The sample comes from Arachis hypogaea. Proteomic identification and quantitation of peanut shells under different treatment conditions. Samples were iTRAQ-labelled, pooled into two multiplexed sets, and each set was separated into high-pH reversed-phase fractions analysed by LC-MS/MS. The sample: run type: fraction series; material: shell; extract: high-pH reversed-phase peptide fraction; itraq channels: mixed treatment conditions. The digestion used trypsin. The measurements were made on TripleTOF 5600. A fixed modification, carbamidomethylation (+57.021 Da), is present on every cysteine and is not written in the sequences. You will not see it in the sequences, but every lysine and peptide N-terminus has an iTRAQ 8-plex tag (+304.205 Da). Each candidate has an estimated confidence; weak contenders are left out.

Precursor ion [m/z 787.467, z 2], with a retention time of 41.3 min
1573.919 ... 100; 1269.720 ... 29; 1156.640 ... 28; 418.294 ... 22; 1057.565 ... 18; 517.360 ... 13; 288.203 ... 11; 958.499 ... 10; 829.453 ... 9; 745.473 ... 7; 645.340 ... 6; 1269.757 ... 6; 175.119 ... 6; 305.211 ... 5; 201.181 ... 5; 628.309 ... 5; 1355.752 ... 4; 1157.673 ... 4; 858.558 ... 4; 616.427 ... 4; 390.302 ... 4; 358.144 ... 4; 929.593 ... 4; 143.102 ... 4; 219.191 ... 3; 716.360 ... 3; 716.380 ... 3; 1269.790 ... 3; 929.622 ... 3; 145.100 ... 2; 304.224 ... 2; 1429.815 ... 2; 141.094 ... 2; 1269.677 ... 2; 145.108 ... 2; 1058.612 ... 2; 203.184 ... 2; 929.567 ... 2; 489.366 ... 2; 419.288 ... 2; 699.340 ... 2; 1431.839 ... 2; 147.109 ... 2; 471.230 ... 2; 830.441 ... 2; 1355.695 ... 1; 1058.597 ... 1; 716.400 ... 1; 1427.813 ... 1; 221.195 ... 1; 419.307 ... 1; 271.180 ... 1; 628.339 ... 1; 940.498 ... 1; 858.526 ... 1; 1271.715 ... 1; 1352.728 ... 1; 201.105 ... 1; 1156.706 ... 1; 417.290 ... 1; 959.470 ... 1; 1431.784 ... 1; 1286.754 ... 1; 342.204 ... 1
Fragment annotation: [(175.119, "y1"), (288.203, "y2"), (645.340, "y5"), (716.380, "y6"), (829.453, "y7"), (958.499, "y8"), (1057.565, "y9"), (1156.640, "y10"), (418.294, "b1"), (517.360, "b2"), (616.427, "b3"), (745.473, "b4"), (858.558, "b5"), (929.593, "b6"), (1157.673, "b8"), (1286.754, "b9"), (271.180, "y2-NH3"), (628.309, "y5-NH3"), (699.340, "y6-NH3"), (940.498, "y8-H2O"), (390.302, "a1"), (489.366, "a2"), (1573.919, "parent"), (358.144, "internal PME"), (305.211, "whole tag")]
ID: LVVELAPMEIR
Confidence: 0.99
Modifications: only the fixed ones | Intensity explained: 72% | Order not fixed by the main ion series: P7-M8